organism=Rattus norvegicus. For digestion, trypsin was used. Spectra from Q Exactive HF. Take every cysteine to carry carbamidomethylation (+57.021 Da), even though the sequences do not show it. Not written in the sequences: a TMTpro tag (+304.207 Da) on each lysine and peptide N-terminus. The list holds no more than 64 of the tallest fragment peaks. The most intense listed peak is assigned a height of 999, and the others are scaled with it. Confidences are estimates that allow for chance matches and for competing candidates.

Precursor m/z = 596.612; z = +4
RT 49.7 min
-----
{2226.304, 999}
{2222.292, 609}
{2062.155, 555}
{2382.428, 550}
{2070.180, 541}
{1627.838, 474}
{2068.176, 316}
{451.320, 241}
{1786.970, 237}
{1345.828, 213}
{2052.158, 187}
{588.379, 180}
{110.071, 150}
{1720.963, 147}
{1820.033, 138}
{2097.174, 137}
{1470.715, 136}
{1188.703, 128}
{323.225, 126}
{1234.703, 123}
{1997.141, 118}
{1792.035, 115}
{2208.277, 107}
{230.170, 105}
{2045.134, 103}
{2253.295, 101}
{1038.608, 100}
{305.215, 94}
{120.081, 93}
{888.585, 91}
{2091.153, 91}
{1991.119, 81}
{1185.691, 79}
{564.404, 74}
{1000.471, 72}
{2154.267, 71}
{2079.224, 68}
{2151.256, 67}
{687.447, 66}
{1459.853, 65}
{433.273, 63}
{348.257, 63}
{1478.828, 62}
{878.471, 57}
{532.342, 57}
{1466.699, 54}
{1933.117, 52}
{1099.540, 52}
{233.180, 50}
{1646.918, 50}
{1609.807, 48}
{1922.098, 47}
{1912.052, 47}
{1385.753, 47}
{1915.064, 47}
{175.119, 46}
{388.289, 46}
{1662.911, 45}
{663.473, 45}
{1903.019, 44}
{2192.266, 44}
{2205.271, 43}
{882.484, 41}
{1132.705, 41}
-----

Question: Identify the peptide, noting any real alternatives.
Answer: KADDGRPFPQVIK
Reliability: almost certain
Could also be: n/a

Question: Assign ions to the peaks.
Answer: 451.320 is y1 +K | 564.404 is y2 +I | 663.473 is y3 +V | 888.585 is y5 +PQ | 1132.705 is y7 +PF | 1345.828 is y9 +GR | 1646.918 is y12 +ADD | 1038.608 is b4 | 1720.963 is b10 | 1820.033 is b11 +V | 1933.117 is b12 +I | 1234.703 is b6-NH3 | 1478.828 is b8-NH3 | 1792.035 is a11 | 120.081 is immonium F | 305.215 is cleaved tag

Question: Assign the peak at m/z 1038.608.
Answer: The ion observed at m/z 1038.608 is b4. It represents the first 4 residues (KADD), charge 1+.

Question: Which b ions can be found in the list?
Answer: b4, b10, b11 and b12.

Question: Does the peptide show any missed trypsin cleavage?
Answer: Missed cleavages: 1; C-terminal to K1.

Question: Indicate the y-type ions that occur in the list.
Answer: y1, y2, y3, y5, y7, y9 and y12.